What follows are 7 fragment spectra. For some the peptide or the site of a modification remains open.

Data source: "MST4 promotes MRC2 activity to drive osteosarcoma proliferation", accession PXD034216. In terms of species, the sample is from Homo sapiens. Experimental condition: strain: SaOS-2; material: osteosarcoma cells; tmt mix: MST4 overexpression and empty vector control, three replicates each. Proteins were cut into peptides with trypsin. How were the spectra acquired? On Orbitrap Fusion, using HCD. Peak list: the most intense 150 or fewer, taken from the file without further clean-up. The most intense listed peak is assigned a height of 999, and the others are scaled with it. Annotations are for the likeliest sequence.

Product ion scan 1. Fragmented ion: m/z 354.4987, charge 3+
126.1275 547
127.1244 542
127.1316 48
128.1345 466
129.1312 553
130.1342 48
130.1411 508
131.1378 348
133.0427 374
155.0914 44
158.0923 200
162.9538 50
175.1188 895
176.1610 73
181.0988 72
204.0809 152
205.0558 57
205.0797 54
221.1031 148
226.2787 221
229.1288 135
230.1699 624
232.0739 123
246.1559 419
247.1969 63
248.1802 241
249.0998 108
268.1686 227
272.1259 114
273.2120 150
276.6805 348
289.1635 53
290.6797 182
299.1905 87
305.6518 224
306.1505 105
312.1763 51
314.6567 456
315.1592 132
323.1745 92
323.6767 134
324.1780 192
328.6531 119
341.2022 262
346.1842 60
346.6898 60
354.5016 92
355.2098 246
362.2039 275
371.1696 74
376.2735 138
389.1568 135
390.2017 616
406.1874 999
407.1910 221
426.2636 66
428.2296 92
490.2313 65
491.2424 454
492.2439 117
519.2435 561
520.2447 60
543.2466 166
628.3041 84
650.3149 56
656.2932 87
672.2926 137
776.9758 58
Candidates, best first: no confident match
Measured neutral mass: 1060.474 Da

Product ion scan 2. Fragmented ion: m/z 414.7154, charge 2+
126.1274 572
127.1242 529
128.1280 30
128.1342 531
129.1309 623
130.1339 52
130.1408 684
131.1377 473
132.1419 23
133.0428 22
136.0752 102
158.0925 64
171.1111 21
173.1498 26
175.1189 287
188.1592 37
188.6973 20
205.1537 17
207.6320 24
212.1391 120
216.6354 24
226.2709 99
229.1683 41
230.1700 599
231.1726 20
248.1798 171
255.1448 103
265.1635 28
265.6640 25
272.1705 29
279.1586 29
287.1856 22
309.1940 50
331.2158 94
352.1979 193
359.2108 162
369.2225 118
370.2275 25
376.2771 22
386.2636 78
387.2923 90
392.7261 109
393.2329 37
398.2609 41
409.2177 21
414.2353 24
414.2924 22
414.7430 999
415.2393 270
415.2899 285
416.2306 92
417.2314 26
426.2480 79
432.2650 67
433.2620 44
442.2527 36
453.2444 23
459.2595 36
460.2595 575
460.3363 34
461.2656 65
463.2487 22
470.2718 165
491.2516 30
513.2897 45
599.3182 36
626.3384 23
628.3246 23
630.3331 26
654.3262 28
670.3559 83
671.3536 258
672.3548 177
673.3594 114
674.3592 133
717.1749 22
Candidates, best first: not identified
Measured neutral mass: 827.416 Da

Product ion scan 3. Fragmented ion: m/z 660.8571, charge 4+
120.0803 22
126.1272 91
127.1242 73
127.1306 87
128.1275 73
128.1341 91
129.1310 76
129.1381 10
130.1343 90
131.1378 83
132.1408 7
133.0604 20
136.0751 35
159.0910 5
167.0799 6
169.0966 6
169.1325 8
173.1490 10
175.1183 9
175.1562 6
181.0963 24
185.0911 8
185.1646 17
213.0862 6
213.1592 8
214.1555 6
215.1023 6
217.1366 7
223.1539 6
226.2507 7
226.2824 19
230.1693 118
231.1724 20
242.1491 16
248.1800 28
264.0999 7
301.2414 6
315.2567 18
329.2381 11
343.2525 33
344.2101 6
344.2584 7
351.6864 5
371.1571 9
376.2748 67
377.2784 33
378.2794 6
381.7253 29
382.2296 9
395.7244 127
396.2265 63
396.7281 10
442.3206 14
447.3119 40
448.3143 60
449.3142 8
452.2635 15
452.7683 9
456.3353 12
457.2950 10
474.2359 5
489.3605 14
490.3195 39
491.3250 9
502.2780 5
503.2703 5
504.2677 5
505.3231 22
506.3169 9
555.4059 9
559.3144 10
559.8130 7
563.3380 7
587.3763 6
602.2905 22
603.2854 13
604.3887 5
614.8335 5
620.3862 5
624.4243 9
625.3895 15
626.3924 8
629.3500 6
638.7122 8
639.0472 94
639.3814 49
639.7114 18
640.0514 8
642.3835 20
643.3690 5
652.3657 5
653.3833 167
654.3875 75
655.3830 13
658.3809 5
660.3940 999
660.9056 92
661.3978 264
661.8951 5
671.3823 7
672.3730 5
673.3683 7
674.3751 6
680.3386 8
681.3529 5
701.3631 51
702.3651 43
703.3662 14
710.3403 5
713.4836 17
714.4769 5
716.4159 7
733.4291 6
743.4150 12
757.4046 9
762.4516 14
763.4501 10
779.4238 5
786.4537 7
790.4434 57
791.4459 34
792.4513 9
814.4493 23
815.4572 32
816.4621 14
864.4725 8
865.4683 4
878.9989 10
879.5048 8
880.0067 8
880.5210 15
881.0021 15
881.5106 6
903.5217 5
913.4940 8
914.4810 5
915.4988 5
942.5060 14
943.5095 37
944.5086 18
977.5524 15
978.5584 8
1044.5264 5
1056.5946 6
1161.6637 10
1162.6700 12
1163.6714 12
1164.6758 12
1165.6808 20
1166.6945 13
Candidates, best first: unidentified
Measured neutral mass: 2639.399 Da

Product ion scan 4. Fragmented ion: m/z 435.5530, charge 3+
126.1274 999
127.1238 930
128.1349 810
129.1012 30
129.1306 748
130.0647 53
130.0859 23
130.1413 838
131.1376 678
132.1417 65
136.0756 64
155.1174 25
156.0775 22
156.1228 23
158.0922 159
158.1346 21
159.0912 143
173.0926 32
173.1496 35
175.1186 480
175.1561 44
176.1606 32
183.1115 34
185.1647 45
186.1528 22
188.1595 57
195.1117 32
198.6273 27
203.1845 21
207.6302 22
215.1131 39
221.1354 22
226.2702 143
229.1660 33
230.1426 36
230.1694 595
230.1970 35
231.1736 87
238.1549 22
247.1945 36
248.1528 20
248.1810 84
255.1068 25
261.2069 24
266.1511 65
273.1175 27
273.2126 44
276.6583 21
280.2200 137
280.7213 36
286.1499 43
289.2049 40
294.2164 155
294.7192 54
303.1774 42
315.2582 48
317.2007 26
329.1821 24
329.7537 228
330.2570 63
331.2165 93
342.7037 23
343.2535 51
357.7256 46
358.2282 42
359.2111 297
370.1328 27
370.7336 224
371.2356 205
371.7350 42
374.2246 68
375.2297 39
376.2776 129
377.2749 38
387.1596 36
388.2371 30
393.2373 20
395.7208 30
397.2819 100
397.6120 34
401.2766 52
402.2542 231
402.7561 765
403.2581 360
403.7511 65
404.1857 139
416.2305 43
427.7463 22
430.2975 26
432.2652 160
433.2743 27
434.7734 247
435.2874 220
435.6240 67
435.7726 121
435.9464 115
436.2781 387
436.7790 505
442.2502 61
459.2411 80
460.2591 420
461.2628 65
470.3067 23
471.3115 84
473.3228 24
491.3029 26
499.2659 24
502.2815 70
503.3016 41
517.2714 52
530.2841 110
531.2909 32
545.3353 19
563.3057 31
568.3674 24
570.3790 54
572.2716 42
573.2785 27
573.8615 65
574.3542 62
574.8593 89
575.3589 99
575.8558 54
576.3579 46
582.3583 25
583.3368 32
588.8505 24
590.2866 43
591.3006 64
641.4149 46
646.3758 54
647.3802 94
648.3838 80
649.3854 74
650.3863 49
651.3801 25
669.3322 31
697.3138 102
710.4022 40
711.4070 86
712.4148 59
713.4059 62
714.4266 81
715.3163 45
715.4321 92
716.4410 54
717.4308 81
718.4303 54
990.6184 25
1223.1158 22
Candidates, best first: unassigned
Measured neutral mass: 1303.637 Da

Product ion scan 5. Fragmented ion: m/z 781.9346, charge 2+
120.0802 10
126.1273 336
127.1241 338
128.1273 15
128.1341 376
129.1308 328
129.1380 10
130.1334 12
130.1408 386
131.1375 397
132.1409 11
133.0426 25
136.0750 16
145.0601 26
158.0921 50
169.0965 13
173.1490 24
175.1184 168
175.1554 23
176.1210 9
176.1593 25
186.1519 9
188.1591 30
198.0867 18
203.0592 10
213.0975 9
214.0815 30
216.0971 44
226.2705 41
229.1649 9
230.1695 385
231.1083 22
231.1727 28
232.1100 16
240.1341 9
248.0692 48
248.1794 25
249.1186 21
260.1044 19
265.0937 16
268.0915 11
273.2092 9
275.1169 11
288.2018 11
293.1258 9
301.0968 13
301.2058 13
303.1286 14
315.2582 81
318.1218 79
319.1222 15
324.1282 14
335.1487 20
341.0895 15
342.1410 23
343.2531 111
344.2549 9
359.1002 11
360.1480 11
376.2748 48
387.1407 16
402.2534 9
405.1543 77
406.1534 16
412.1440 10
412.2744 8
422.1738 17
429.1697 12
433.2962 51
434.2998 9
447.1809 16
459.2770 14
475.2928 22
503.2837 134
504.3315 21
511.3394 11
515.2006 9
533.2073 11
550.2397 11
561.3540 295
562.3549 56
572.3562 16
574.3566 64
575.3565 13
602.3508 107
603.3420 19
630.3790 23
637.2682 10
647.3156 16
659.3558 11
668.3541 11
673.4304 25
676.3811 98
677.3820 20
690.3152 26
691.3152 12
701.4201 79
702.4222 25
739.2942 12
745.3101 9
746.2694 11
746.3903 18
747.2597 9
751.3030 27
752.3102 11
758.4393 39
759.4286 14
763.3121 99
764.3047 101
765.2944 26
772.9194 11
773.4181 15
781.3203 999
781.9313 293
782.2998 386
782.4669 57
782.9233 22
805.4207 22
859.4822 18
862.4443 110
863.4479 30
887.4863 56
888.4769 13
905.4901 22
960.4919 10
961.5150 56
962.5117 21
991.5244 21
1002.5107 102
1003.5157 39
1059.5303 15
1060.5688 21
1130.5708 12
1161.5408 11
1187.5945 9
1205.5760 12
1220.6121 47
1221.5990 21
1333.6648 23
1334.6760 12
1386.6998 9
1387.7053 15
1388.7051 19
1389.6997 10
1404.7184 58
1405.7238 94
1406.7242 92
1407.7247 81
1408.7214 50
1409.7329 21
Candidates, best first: none found
Measured neutral mass: 1561.855 Da

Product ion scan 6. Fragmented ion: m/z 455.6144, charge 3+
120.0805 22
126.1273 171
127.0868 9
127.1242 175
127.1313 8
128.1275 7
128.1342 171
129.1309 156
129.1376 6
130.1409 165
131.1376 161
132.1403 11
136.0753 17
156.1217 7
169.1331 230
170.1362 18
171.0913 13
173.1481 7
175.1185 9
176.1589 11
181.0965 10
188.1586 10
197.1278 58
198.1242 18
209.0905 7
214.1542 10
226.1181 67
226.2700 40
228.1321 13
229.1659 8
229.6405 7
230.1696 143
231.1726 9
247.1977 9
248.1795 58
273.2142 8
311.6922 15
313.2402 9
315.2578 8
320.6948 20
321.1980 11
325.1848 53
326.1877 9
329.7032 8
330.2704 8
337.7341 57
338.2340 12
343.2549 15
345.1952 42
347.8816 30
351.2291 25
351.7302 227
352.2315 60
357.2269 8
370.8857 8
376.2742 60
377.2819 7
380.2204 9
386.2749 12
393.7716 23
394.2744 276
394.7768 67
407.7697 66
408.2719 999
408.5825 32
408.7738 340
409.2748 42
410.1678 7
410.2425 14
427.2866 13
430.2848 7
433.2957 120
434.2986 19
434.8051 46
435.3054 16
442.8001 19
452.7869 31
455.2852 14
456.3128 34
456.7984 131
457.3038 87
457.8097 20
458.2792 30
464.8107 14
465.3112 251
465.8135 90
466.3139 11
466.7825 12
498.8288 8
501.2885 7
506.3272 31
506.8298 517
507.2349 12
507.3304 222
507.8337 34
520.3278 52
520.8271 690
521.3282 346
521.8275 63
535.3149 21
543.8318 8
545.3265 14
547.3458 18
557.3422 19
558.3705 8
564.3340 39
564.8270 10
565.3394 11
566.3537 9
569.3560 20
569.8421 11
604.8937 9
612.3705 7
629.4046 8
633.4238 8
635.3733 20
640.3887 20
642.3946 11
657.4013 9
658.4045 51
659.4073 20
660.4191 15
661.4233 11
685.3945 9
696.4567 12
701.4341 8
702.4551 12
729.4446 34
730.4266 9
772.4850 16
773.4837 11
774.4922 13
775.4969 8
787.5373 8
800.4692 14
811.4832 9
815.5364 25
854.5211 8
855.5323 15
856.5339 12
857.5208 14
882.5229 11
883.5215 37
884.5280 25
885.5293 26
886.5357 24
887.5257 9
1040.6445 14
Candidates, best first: none found
Measured neutral mass: 1363.821 Da

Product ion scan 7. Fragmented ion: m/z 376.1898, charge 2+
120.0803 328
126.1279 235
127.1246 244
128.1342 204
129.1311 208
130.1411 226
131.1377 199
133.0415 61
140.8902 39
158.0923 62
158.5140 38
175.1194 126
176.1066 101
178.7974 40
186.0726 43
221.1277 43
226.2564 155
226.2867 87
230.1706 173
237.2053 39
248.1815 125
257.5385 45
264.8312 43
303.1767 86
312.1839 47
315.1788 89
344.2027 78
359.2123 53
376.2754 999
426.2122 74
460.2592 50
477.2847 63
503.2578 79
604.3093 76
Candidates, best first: no confident match
Measured neutral mass: 750.365 Da